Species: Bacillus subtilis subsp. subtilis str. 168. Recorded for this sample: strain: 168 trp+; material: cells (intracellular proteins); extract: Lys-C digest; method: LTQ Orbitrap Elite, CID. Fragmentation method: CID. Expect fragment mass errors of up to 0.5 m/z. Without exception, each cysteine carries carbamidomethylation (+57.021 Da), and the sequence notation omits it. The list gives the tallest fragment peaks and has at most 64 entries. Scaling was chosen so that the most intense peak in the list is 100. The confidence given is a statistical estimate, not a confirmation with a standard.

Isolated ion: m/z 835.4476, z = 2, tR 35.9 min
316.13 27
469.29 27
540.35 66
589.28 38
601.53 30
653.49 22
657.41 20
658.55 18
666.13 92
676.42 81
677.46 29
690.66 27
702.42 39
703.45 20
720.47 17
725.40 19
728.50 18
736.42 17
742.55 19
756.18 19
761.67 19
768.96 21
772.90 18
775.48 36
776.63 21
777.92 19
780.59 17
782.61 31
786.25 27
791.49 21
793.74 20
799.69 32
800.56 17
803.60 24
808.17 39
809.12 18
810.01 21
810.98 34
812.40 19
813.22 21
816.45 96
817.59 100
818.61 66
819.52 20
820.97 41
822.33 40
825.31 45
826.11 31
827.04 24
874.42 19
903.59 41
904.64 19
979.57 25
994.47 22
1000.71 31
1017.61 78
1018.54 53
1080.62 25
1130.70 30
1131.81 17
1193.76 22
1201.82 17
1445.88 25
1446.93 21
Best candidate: (+26)-VVDEAINQVSSQRAK (strong)
Theoretical neutral mass: 1668.8795 Da | Mass error: +0.7 ppm | Cleavages seen: 10 of 14 | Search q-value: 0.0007 | Protein match: Flagellin (hag, P02968) | Residues: 220-234 | Species: Bacillus subtilis | Order not shown by the fragments: S11-K15
Labelled peaks: y12(2+) = 666.13; y6 = 676.42; y9 = 1017.61; b5 = 540.35; y9 isotope = 1018.54; y8 = 903.59; y5 = 589.28; y7 = 775.48; y10 = 1130.70; y11(2+) = 601.53; y6 isotope = 677.46; b4 = 469.29; y13 = 1445.88; b9 = 994.47; b6 = 653.49; y7 isotope = 776.63; y13 isotope = 1446.93; y8 isotope = 904.64; y14(2+) = 772.90; y11 = 1201.82; y10 isotope = 1131.81